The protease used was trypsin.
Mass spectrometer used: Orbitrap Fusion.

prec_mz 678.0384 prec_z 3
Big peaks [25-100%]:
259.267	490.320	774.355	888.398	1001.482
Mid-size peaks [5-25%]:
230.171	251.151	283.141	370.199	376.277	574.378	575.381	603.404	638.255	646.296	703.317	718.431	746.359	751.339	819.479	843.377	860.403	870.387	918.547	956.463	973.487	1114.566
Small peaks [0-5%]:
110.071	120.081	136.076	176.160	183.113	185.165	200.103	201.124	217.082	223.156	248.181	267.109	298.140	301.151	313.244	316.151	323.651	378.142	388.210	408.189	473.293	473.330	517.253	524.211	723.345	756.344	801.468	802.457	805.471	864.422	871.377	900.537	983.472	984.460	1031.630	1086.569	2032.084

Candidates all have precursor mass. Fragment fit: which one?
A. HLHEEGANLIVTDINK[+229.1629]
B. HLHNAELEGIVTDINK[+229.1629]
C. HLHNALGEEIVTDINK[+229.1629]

Answer: A

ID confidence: confident
Fragment assignments:
ion	m/z
b8	888.398
b9	1001.482
y2	490.320
b7	774.355
y5	819.479
y3	603.404
tag ion	230.171
y1	376.277
y6	918.547
y4	718.431
b6	703.317
a9	973.487
a8	860.403
b3-H2O	370.199
a7	746.359
b10	1114.566
b8-H2O	870.387
b2	251.151
b5	646.296
immonium H	110.071
b4	517.253
y2-NH3	473.293
internal VT	201.124
b7-H2O	756.344
a2	223.156
b3	388.210
internal HE	267.109
y7	1031.630
internal TD	217.082
b5++	323.651
internal VTD-H2O	298.140
internal VT-H2O	183.113
b9-NH3	984.460
y5-NH3	802.457
y6-H2O	900.537
internal VTD	316.151
b8-NH3	871.377
y5-H2O	801.468
b9-H2O	983.472
a10	1086.569